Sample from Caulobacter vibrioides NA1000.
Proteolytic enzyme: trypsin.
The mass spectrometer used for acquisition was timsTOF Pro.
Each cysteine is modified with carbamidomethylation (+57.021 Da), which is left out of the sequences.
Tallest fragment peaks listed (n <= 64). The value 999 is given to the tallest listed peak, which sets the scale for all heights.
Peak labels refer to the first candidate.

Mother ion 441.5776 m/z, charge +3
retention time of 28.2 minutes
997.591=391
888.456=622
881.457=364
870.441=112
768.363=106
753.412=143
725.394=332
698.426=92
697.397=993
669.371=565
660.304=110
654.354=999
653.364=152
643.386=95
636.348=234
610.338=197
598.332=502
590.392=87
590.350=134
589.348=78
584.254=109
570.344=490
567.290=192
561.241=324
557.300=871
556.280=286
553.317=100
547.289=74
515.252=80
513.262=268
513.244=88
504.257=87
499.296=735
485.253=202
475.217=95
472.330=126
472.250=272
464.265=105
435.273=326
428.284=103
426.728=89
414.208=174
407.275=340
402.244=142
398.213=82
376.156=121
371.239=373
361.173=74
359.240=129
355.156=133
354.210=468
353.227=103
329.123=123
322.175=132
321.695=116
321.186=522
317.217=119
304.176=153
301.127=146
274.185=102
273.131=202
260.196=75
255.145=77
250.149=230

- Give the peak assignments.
  274.19 is y2 | 301.13 is internal HY | 353.23 is y3-H2O | 354.21 is y3-NH3 | 371.24 is y3 | 407.28 is a4 | 435.27 is b4 | 485.25 is internal ALHY | 504.26 is y9-H2O++ | 513.26 is y9++ | 557.30 is y5 | 598.33 is b5 | 636.35 is y6-H2O | 654.35 is y6 | 669.37 is b6 | 725.39 is y7 | 870.44 is y8-H2O | 881.46 is b8 | 888.46 is y8

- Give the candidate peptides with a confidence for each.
  LALHYAPDAPVR [0.99]